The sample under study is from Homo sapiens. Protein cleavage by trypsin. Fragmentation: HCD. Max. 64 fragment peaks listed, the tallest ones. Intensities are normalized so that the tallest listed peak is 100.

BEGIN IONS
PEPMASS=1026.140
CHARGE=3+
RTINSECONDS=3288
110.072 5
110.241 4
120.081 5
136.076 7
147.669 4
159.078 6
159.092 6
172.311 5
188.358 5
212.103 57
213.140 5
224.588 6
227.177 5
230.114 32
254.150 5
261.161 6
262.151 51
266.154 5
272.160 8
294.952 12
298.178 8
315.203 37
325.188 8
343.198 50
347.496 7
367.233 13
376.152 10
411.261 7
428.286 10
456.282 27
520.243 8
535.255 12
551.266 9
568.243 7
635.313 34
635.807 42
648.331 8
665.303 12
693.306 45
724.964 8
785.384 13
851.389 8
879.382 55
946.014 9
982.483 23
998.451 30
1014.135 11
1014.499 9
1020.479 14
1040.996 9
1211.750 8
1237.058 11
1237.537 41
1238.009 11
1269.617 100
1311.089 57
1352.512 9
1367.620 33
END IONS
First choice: ASALLFSSDEEDQWN[Deamidated]IPASQTHLASDSR, 50%; alternatively ASALLFSSDEEDQ[Deamidated]WNIPASQTHLASDSR, 40%
The site of the modification is ambiguous.
Ion assignments (top candidate):
mz,ion
262.15,y2
535.26,y5
648.33,y6
785.38,y7
1014.50,y9
551.27,y10++
1269.62,y12
635.31,y12++
1237.54,y22++
1311.09,y23++
1367.62,y24++
159.08,b2
230.11,b3
343.20,b4
456.28,b5
212.10,b3-H2O
325.19,b4-H2O
315.20,a4
428.29,a5
1020.48,parent-NH3+++
227.18,internal LL
254.15,internal SAL-H2O
261.16,internal LF
272.16,internal SAL
110.07,imm. H
120.08,imm. F
159.09,imm. W